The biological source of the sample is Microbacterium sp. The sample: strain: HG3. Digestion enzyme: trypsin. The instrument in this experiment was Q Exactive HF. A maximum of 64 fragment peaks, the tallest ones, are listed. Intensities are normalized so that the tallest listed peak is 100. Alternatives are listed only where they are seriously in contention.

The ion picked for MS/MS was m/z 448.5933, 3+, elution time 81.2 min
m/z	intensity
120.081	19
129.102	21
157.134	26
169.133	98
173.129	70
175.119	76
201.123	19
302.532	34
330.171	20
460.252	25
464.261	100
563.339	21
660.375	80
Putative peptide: LSELLGAPVAFAR
Estimated confidence: almost certain
Monoisotopic mass: 1342.7609 Da; Backbone bonds with an ion: 6 of 12; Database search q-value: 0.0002; Residues whose order the peaks leave open: L1-S2, L4-A7, A10-A12
Ions assigned: immonium F at 120.081; a(2) at 173.129; y(1) at 175.119; b(2) at 201.123; b(3) at 330.171; y(4) at 464.261; y(5) at 563.339; y(6) at 660.375